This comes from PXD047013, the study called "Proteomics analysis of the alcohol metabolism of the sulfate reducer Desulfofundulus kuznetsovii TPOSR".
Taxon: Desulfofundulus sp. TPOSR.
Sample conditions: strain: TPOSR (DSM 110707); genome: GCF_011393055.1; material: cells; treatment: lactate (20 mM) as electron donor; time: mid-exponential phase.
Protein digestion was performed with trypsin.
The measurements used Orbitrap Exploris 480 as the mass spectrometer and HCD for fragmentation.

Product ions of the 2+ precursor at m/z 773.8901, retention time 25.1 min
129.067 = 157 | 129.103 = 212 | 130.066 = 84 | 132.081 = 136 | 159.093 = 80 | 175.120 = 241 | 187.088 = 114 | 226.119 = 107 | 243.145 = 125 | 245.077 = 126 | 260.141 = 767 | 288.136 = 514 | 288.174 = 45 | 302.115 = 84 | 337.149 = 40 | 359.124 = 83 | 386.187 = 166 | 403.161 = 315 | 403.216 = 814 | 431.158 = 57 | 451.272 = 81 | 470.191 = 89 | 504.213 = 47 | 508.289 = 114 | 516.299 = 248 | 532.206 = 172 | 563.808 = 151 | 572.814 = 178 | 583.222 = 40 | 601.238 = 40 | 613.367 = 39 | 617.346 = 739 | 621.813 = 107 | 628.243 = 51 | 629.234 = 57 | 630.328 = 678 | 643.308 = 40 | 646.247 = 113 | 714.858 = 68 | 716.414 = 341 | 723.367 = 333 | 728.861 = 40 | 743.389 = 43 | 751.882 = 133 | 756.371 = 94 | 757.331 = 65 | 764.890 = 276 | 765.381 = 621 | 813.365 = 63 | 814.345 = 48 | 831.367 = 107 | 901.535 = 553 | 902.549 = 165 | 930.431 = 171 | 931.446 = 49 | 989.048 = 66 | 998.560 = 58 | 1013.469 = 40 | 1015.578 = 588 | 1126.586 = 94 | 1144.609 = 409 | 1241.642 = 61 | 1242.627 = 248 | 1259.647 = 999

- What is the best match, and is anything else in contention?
  TWDENKGVTLPMR (confident)

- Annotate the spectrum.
  m/z 1259.647: y11+
m/z 403.216: y3+
m/z 260.141: a2+
m/z 617.346: y5+
m/z 630.328: y11++
m/z 765.381: p-NH3++
m/z 1015.578: y9+
m/z 901.535: y8+
m/z 288.136: b2+
m/z 716.414: y6+
m/z 723.367: y12++
m/z 403.161: b3+
m/z 764.890: p-H2O++
m/z 516.299: y4+
m/z 1242.627: y11-NH3+
m/z 175.120: y1+
m/z 572.814: y10++
m/z 532.206: b4+
m/z 930.431: b8+
m/z 386.187: y3-NH3+
m/z 563.808: y10-H2O++
m/z 245.077: int(DE)
m/z 243.145: int(NK)
m/z 508.289: y9++
m/z 646.247: b5+
m/z 621.813: y11-NH3++
m/z 831.367: b7+
m/z 302.115: int(WD)
m/z 359.124: int(DEN)
m/z 451.272: y8++
m/z 159.093: imm. W
m/z 714.858: y12-NH3++
m/z 1241.642: y11-H2O+
m/z 431.158: int(WDE)
m/z 628.243: b5-H2O+
m/z 814.345: b7-NH3+
m/z 504.213: a4+
m/z 1013.469: b9-H2O+

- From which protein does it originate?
  Aspartyl/glutamyl-tRNA(Asn/Gln) amidotransferase subunit B (gatB, A0A1M6ITQ7, Desulfofundulus thermosubterraneus), residues 253 to 265.